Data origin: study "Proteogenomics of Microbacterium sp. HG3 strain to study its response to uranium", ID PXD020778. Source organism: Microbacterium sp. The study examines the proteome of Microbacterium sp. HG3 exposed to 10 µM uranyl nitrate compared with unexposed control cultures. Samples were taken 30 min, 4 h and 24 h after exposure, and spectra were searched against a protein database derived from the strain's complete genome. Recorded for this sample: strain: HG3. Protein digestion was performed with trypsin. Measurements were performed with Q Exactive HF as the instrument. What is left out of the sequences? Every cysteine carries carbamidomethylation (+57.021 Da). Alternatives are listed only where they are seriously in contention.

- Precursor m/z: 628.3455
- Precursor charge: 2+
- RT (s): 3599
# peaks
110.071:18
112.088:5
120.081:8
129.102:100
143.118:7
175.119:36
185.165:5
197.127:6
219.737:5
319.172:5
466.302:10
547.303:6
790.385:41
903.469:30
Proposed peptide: (-17.03)-QLKLNEQIMR
Estimated confidence: 0.90
Monoisotopic mass: 1254.6754 Da
Matched intensity: 47%
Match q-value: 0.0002
Order taken from the database: Q1-K3, N5-E6, Q7-M9
Peak annotations:
m/z 790.385: y6
m/z 175.119: y1
m/z 903.469: y7
m/z 466.302: b4
m/z 197.127: a2
m/z 547.303: y4
m/z 112.088: R-NH3 immonium